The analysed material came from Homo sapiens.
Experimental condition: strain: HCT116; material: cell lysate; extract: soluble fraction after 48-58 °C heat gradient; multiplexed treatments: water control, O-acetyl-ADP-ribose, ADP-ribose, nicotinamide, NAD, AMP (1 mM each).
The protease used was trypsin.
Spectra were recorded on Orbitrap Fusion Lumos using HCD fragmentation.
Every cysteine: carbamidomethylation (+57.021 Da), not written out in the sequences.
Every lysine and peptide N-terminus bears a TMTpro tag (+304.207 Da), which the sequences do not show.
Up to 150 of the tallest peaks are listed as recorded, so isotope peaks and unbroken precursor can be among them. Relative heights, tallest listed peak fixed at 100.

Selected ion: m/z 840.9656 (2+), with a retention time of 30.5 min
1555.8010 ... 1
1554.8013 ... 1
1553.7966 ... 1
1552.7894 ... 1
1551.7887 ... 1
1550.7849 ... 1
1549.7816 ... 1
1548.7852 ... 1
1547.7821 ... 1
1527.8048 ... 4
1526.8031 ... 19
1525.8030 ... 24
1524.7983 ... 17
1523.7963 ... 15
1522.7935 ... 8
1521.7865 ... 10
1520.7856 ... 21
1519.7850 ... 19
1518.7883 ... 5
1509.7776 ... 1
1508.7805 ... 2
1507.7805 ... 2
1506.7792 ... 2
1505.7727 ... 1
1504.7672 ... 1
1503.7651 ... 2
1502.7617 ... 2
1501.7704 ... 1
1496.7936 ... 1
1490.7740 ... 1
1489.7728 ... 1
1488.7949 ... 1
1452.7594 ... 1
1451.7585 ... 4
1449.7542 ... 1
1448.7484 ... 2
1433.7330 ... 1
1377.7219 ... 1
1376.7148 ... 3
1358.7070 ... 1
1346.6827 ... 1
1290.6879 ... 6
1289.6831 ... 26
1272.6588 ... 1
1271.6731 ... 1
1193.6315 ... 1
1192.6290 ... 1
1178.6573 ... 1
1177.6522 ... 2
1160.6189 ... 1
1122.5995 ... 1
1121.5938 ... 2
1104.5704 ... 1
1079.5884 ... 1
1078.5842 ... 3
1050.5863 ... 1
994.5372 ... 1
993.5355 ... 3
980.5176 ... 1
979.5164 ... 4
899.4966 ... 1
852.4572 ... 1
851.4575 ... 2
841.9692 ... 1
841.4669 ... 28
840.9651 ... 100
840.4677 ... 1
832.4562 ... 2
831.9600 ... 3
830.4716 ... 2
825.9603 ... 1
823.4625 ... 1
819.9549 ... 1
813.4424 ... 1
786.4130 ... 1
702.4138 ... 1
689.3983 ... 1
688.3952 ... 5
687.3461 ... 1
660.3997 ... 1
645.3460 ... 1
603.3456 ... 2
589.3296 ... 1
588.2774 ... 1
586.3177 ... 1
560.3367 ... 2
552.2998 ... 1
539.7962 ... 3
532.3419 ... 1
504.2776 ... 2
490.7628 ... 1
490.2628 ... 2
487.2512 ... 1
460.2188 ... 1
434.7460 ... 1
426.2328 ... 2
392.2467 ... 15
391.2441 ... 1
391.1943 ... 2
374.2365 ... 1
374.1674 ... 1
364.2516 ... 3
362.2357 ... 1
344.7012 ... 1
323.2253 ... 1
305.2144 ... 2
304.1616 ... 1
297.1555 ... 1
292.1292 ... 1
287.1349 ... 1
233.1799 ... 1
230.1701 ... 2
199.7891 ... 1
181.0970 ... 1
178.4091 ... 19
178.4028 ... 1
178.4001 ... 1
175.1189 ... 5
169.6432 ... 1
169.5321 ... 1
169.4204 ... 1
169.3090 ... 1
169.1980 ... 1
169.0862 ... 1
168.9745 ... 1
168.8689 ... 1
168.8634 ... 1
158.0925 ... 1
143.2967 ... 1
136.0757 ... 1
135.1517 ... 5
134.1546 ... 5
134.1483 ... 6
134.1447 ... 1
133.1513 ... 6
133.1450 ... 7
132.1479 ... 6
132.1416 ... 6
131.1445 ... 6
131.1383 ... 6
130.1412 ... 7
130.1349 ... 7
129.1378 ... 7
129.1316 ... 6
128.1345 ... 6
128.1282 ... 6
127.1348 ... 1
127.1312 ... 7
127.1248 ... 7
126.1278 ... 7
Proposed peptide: SPAQYQVVLSER
Match probability: 99%
Modified residues: only the fixed ones
Calculated mass: 1679.9167 Da
Mass error: -0.0 ppm
Bond coverage: 11 of 11
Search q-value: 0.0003
Protein: Nicotinate phosphoribosyltransferase (NAPRT, Q6XQN6)
Species: Homo sapiens
Neutral mass: 1679.917 Da
Order not shown by the fragments: none
Assignments:
175.1189 y1
304.1616 y2
391.1943 y3
504.2776 y4
603.3456 y5
702.4138 y6
830.4716 y7
993.5355 y8
1121.5938 y9
1192.6290 y10
1289.6831 y11
645.3460 y11++
392.2467 b1
560.3367 b3
688.3952 b4
851.4575 b5
979.5164 b6
1078.5842 b7
1177.6522 b8
158.0925 y1-NH3
287.1349 y2-NH3
374.1674 y3-NH3
487.2512 y4-NH3
586.3177 y5-NH3
813.4424 y7-NH3
1104.5704 y9-NH3
552.2998 y9-H2O++
1271.6731 y11-H2O
1272.6588 y11-NH3
1160.6189 b8-NH3
1488.7949 b11-H2O
1489.7728 b11-NH3
364.2516 a1
532.3419 a3
660.3997 a4
823.4625 a5
1050.5863 a7
831.9600 precursor-H2O++
840.9651 precursor++
297.1555 PAQ internal
460.2188 PAQY internal
490.2628 YQVV internal
588.2774 PAQYQ internal
687.3461 PAQYQV internal
136.0757 immonium Y
305.2144 tag ion
126.1278 reporter ion
127.1248 reporter ion
127.1312 reporter ion
127.1348 reporter ion
128.1282 reporter ion
128.1345 reporter ion
129.1316 reporter ion
129.1378 reporter ion
130.1349 reporter ion
130.1412 reporter ion
131.1383 reporter ion
131.1445 reporter ion
132.1416 reporter ion
132.1479 reporter ion
133.1450 reporter ion
133.1513 reporter ion
134.1447 reporter ion
134.1483 reporter ion
134.1546 reporter ion
135.1517 reporter ion
689.3983 b4 isotope
832.4562 precursor-H2O++ isotope
841.4669 precursor++ isotope
841.9692 precursor++ 2nd isotope
852.4572 b5 isotope
980.5176 b6 isotope
994.5372 y8 isotope
1079.5884 b7 isotope
1122.5995 y9 isotope
1178.6573 b8 isotope
1193.6315 y10 isotope
1290.6879 y11 isotope
1490.7740 b11-NH3 isotope